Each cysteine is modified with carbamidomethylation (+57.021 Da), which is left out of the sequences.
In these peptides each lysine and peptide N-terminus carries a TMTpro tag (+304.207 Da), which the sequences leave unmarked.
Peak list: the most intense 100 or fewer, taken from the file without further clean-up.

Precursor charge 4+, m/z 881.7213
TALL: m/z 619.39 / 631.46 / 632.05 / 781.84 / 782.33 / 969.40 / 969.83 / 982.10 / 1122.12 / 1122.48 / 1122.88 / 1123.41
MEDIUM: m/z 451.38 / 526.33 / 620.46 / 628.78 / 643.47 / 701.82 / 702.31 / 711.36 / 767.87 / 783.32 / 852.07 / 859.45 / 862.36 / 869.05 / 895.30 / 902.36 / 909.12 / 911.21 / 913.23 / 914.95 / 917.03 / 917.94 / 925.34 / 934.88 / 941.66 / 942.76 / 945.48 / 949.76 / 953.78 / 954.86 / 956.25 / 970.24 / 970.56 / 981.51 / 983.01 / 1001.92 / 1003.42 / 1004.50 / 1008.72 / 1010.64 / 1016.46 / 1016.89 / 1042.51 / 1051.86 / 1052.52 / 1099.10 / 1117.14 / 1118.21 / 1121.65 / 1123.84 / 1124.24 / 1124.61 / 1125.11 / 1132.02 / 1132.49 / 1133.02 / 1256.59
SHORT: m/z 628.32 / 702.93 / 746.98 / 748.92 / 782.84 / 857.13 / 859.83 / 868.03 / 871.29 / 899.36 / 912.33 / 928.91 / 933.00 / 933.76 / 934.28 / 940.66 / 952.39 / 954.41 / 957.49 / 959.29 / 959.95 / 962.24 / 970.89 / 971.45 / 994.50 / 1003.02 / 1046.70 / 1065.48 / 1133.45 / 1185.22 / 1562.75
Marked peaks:
| m/z | ion |
|---|---|
| 451.38 | y1 |
| 619.39 | y3 |
| 620.46 | y3 M+1 |
| 628.32 | b7²⁺ |
| 631.46 | y6²⁺ |
| 781.84 | b9²⁺ |
| 933.00 | y11²⁺ |
| 952.39 | b12²⁺ |
| 969.40 | b18³⁺ |
| 981.51 | y12²⁺ |
| 1016.46 | b13²⁺ |
| 1051.86 | y4 or b14²⁺ |
| 1132.02 | b15²⁺ |
| 1562.75 | b9 |
Candidate sequences: {"RPNCYLFFCPNEEACPLKPAK": "confident"}
Elemental formula: C140[13C]21H250N34[15N]6O41S3
Theoretical neutral mass: 3522.8396 Da
Backbone bonds with an ion: 8 of 20
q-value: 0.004
Precursor neutral mass: 3522.856 Da

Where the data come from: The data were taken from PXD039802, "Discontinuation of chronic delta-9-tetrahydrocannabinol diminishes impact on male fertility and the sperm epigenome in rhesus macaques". The biological material was derived from Macaca mulatta. Experimental condition: run type: fraction series; material: seminal fluid; mixed conditions: pre-THC, moderate THC, heavy THC and post-discontinuation samples plus pooled reference. Cleavage enzyme: trypsin. Analysis was carried out on Orbitrap Fusion. Expect fragment mass errors of up to 0.5 m/z.